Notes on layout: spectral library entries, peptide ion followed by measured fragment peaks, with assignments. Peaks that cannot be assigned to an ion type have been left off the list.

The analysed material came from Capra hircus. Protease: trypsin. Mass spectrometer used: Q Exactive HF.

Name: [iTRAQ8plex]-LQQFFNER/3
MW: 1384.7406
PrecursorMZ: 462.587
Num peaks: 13
101.071 999 imm Q
112.087 123 imm R-NH3
158.093 247 y1-NH3
175.120 544 y1
390.300 170 a1
401.181 156 y3-NH3
418.210 260 y3
418.292 928 b1
546.353 351 b2
565.275 391 y4
712.345 419 y5
823.377 185 y6-NH3
840.407 230 y6
Assignment confidence: 0.99

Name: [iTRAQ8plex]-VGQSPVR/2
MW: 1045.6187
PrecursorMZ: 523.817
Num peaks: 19
101.071 73 imm Q
112.087 147 imm R-NH3
158.092 176 y1-NH3
175.119 999 y1
257.163 84 y2-NH3
284.162 61 int(SPV)
354.215 632 y3-NH3
371.241 263 y3
376.283 114 a1
404.276 382 b1
441.246 218 y4-NH3
458.273 197 y4
569.307 66 y5-NH3
586.333 146 y5
589.358 209 b3
626.328 76 y6-NH3
643.352 908 y6
658.378 156 b4-H2O
676.392 293 b4
Assignment confidence: 0.98